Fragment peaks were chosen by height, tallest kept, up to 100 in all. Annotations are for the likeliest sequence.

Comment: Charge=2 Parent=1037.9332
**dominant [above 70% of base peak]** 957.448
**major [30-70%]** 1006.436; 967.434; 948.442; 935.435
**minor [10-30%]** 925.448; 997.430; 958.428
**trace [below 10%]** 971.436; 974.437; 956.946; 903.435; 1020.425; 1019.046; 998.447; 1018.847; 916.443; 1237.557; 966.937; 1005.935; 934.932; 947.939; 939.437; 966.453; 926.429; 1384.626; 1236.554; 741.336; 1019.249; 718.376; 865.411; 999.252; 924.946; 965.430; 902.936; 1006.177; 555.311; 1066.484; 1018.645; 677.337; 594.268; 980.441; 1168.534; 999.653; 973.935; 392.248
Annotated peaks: y5+ (594.268); y6+ (741.336); b1+ (392.248); b2+ (555.311); b3+ (718.376); b4+ (865.411); b6+ (1066.484); y6-CH4SO+ (677.337); b8-H3PO4+ (1236.554); precursor-CH4SO++ (1005.935); b8-H3PO4+ 13C (1237.557)
Match: [TMTpro]-SYYM[Oxidation]SNTS[Phospho]FSQM[Oxidation]GR [tentative, 45%]; [TMTpro]-SYYM[Oxidation]SNT[Phospho]SFSQM[Oxidation]GR [speculative, 35%]; [TMTpro]-SYYM[Oxidation]S[Phospho]NTSFSQM[Oxidation]GR [speculative, 5%]
Protein: SNF2 helicase, putative (PF3D7_0624600, C6KT82); Organism: Plasmodium falciparum

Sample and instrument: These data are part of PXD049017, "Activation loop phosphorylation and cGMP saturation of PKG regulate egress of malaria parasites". Species of origin: Plasmodium falciparum 3D7. Saponin-lysed schizonts, urea extraction, LysC/trypsin digestion, TMTpro 18-plex labelling, SMOAC (TiO2 and Fe-NTA) phosphopeptide enrichment, high-pH reversed-phase fractionation; nanoLC on 50 cm EASY-Spray column, Orbitrap DDA with HCD MS2 and SPS MS3. The protein sample was treated with trypsin for digestion. Instrument and fragmentation method: Orbitrap Eclipse, CID.